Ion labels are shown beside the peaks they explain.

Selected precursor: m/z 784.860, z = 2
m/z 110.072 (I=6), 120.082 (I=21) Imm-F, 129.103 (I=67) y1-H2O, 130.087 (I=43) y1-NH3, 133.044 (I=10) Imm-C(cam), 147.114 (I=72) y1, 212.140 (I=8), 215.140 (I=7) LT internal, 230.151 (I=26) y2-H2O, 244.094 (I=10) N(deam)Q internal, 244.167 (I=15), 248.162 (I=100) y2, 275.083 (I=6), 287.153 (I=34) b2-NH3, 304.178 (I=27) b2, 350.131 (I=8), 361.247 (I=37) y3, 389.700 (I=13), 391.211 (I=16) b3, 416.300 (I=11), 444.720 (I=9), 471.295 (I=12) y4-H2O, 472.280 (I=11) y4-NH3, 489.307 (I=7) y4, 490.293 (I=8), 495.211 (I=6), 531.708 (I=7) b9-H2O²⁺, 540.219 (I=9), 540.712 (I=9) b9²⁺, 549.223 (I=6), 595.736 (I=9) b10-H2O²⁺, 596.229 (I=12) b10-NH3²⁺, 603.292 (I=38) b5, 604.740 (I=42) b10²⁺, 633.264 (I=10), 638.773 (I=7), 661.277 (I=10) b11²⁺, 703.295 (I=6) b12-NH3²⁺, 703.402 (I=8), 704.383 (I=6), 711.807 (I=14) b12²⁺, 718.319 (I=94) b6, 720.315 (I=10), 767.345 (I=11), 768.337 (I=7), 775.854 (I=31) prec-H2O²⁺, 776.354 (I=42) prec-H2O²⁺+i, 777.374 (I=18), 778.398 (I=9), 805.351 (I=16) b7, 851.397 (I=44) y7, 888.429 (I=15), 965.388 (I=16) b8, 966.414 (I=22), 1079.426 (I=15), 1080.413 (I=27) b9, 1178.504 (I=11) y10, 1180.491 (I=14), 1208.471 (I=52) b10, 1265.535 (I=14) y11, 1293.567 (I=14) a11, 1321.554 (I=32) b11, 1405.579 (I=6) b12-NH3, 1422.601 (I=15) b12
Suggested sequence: FRSPDDSC(cam)N(deam)QLTK
Confidence in the match: very likely, 90%
Runners-up: FRSPDDSC(cam)NQ(deam)LTK [long shot, 10%]
Formula: C64H101N19O25S
Monoisotopic mass: 1567.6937 Da
Matched intensity: 80%
Cleavages seen: 10 of 12
Neutral mass: 1567.705 Da
Stretches of unproven order: F1-R2, P4-D5

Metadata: This sample is of Homo sapiens origin. Sample conditions: method: Q Exactive, LC-MS/MS. Digestion enzyme: trypsin. Precursors were fragmented using HCD.